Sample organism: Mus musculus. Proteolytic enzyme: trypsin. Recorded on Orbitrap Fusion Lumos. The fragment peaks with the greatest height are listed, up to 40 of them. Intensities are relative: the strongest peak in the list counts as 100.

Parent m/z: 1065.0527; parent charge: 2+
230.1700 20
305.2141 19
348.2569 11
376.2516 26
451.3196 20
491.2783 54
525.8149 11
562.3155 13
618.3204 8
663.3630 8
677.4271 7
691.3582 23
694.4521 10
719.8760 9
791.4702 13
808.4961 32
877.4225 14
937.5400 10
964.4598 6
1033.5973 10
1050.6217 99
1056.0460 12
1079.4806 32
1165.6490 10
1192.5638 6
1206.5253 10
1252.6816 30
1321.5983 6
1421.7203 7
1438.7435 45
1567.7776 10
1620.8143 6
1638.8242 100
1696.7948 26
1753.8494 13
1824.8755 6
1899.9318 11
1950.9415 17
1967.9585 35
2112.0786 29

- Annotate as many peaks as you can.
  y1	451.32
y3	694.45
y4	808.50
y5	937.54
y6	1050.62
y7	1165.65
y8	1252.68
y10	1438.74
y10^2	719.88
y11	1567.78
y12	1638.82
y13	1753.85
b1	376.25
b2	491.28
b3	562.32
b4	691.36
b6	877.42
b7	964.46
b8	1079.48
b9	1192.56
b10	1321.60
y3-17	677.43
y4-17	791.47
y6-17	1033.60
y10-17	1421.72
y12-18	1620.81
a1	348.26
a4	663.36
precursor-18^2	1056.05
cleaved tag	305.21

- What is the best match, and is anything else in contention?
  (tmtpro)-ADAEGESDLENSRK(tmtpro)
Match confidence: 99%